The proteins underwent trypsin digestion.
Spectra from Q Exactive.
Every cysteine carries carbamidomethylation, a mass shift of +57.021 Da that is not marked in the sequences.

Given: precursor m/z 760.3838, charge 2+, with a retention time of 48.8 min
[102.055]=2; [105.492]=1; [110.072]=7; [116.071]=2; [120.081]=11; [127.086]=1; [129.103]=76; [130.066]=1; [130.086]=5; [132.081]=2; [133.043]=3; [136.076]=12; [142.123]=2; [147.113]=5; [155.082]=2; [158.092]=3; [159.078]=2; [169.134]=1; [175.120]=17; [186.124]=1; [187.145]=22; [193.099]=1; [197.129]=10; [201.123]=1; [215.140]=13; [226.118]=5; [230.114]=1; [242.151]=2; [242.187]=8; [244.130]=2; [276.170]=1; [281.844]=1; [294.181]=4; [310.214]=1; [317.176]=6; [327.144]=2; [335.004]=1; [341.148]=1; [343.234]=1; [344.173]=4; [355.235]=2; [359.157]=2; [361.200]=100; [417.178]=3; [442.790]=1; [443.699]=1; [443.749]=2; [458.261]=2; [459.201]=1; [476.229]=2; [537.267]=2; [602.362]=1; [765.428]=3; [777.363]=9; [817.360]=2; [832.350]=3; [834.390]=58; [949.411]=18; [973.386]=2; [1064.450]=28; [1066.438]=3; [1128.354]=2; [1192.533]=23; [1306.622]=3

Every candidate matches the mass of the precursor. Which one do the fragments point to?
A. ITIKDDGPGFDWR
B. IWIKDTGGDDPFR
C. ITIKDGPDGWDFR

A = ITIKDDGPGFDWR. Compare the matched b and y ions: 9 for A, 1 for B and 5 for C.

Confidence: 0.99
Peak identities:
| m/z | ion |
|---|---|
| 361.200 | y2 |
| 834.390 | y7 |
| 1064.450 | y9 |
| 1192.533 | y10 |
| 187.145 | a2 |
| 949.411 | y8 |
| 175.120 | y1 |
| 215.140 | b2 |
| 120.081 | immonium F |
| 197.129 | b2-H2O |
| 777.363 | y6 |
| 242.187 | int IK |
| 344.173 | y2-NH3 |
| 417.178 | int PGFD |
| 158.092 | y1-NH3 |
| 244.130 | int KD |
| 817.360 | y7-NH3 |
| 155.082 | int GP |
| 359.157 | int KDD |
| 458.261 | int TIKD |
| 476.229 | y3 |
| 127.086 | int GP-CO |
| 310.214 | b3-H2O |
| 343.234 | int TIK |
| 459.201 | y3-NH3 |